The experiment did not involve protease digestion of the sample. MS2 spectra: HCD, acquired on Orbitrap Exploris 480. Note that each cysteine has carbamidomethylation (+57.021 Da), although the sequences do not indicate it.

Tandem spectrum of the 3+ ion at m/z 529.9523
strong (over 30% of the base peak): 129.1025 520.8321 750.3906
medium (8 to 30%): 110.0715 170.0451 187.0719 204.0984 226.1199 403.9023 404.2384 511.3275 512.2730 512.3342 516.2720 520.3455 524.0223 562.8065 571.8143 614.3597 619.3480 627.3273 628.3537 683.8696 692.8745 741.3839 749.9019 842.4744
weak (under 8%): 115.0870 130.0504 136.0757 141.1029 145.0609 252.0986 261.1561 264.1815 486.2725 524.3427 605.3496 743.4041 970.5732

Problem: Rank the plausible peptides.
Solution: ESIRKEVKGDLENA
Estimated confidence: 99%

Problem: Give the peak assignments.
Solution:
- y2-NH3, 187.0719
- y2, 204.0984
- b4, 486.2725
- b10-H2O^2+, 562.8065
- b10^2+, 571.8143
- b5, 614.3597
- b11-H2O^2+, 619.3480
- b11^2+, 628.3537
- b12-H2O^2+, 683.8696
- b12^2+, 692.8745
- b13-NH3^2+, 741.3839
- b6, 743.4041
- b13^2+, 749.9019
- b7, 842.4744
- b8, 970.5732

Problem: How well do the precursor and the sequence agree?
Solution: We calculate m/z 529.9494, so the error is +5.5 ppm.